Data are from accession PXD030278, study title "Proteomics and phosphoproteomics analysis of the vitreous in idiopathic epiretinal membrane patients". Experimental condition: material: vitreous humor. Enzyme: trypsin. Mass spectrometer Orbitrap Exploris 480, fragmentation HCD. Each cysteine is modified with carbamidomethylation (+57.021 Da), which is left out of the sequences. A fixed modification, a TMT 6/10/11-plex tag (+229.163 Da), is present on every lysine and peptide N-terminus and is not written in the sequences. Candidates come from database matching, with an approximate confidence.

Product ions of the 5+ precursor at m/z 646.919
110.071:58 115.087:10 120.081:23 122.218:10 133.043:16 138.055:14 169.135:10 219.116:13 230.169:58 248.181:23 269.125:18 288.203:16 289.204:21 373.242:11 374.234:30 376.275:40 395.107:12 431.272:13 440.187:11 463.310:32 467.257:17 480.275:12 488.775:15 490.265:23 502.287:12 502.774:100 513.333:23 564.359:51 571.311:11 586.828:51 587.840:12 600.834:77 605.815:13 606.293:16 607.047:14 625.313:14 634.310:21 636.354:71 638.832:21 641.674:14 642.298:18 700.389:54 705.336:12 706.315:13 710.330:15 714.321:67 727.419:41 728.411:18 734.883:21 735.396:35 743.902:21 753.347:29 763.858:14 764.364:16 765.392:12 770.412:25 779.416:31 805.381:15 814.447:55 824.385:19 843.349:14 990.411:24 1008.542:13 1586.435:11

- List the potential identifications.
  CKPCPVAQSAM[Oxidation]VCGSDGHSYTSK
How sure: 99%
Lower-ranked matches: none close

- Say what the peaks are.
  imm(H) 110.071, imm(C(cam)) 133.043, tag ion 230.169, b2(2+) 374.234, y1 376.275, y2 463.310, y6-H2O(2+) 467.257, b4(2+) 502.774, y3 564.359, b6(2+) 600.834, y10-H2O(2+) 625.313, y10(2+) 634.310, b7(2+) 636.354, b8(2+) 700.389, y11(2+) 714.321, y4 727.419, b9-H2O(2+) 734.883, b9-NH3(2+) 735.396, b9(2+) 743.902, y12(2+) 763.858, y12(2+)+i 764.364, b10-H2O(2+) 770.412, b10(2+) 779.416, y5 814.447, y7 1008.542